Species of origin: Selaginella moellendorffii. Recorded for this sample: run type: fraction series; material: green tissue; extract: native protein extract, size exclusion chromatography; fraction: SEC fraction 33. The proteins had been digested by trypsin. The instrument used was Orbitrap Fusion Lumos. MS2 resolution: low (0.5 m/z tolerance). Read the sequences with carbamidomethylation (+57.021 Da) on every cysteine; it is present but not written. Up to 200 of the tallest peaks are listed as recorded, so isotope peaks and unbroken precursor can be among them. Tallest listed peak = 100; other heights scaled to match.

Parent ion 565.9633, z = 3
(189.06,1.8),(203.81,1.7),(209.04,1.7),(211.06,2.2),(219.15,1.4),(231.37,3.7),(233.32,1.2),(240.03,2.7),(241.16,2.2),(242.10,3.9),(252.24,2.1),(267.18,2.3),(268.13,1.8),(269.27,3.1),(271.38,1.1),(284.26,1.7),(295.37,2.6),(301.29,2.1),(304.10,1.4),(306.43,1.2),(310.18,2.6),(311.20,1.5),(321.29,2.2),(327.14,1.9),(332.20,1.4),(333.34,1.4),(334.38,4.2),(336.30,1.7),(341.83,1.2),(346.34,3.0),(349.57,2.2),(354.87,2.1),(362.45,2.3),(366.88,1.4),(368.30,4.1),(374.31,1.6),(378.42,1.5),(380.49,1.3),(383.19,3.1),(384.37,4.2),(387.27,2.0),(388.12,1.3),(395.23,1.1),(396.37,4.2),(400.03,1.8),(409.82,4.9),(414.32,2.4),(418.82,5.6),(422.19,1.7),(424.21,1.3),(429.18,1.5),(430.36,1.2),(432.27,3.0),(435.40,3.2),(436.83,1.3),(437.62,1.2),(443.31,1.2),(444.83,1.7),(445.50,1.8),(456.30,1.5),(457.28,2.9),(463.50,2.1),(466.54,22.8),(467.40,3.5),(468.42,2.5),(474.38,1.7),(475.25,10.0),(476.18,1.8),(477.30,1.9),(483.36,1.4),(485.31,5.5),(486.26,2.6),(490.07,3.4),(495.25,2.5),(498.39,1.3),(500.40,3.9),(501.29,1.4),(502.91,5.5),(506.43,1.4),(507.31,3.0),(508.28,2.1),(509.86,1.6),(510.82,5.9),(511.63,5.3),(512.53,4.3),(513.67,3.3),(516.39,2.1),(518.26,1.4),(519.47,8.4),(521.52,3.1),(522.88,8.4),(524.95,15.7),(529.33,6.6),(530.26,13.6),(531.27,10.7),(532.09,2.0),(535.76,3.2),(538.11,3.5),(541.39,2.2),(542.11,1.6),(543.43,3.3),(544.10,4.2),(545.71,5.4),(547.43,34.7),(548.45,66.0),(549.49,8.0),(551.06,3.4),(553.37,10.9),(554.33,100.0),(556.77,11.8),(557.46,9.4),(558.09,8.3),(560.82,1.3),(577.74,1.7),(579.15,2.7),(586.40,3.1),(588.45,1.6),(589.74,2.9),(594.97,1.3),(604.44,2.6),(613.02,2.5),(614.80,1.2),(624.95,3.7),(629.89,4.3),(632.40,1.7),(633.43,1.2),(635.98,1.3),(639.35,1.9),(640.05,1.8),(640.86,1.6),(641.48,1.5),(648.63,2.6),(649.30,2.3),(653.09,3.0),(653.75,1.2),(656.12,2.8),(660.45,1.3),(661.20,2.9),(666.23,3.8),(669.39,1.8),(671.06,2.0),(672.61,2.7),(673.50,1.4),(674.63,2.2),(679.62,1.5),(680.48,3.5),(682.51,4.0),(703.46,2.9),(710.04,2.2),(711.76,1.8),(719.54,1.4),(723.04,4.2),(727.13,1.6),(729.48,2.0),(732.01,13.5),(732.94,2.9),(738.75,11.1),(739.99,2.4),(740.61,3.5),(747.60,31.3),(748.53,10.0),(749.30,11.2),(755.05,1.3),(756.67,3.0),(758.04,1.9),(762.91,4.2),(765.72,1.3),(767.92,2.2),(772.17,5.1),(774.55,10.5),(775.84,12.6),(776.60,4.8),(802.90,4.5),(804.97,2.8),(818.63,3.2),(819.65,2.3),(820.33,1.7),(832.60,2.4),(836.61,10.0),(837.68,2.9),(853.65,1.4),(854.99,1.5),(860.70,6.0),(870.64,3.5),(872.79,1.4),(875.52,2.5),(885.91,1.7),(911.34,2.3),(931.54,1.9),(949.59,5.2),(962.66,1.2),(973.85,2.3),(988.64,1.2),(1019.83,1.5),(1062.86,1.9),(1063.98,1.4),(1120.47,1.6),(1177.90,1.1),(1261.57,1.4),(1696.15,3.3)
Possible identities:
- MATGFAVGTLVEWVSK [90%]
PTMs: none
Chemical formula: C78H122N18O22S
Share of listed intensity explained: 18%
Observed mass: 1694.868 Da
Residues whose order the peaks leave open: M1-T9, W13-V14
Ion assignments:
- b10-H2O^2, 466.54
- b10^2, 475.25
- y4, 519.47
- b11^2, 524.95
- y5, 648.63
- b14^2, 732.01
- y14-H2O^2, 738.75
- y6, 747.60
- y6 iso1, 748.53
- b15^2, 775.84
- b9, 836.61
- b9 iso1, 837.68
- y7, 860.70
- b10, 949.59